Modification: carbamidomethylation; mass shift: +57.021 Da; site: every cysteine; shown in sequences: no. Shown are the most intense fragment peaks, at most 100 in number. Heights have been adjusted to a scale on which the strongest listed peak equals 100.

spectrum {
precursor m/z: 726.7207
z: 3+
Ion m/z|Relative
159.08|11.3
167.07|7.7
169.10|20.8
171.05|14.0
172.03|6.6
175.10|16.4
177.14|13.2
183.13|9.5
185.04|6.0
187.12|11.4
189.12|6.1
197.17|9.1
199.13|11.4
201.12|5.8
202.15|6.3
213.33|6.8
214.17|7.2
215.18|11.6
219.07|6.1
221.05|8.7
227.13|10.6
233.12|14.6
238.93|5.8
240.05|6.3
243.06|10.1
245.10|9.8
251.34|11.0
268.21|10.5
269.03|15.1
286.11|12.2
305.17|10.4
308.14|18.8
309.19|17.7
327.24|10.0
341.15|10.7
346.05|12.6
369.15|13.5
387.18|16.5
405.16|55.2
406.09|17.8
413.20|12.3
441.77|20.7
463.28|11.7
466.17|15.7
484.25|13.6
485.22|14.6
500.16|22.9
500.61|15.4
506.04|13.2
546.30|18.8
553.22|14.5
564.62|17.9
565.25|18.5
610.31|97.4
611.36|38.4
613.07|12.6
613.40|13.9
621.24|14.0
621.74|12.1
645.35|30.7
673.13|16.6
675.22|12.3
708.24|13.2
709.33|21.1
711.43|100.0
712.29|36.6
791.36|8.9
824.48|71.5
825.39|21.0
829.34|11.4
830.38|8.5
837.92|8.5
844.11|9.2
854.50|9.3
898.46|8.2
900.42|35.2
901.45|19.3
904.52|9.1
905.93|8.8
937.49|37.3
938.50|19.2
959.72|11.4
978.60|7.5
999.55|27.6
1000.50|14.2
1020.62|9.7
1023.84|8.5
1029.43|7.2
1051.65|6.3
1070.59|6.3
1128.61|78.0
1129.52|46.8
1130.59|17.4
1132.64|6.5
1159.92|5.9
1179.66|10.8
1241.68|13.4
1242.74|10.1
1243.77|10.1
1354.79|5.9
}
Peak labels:
175.10 y1
466.17 y3
553.22 y4
610.31 y5
711.43 y6
824.48 y7
937.49 y8
1179.66 y10
169.10 b2
268.21 b3
546.30 b5
645.35 b6
829.34 b8
900.42 b9
999.55 b10
1128.61 b11
1241.68 b12
1354.79 b13
611.36 y5 isotope
712.29 y6 isotope
825.39 y7 isotope
901.45 b9 isotope
1000.50 b10 isotope
1129.52 b11 isotope
1242.74 b12 isotope
Sequence: APVYDVPSAVEILLTGSYQR
ID confidence: 99%
Modified residues: none
Chemical formula: C99H156N24O31
Calculated mass: 2177.1368 Da
Explained intensity: 47%
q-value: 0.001
Precursor neutral mass: 2177.140 Da
Residues the ladder does not order: A1-P2, Y4-D5, P7-S8, Y18-Q19

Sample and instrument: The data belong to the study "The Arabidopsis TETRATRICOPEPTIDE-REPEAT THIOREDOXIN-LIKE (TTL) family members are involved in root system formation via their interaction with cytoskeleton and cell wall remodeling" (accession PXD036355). The sample was prepared from Arabidopsis thaliana. Experimental condition: material: seedlings (2-week-old); extract: anti-GFP immunoprecipitate. Enzyme used for proteolysis: trypsin. Which instrument? Orbitrap Fusion. The fragment scans are low resolution (about ±0.5 m/z).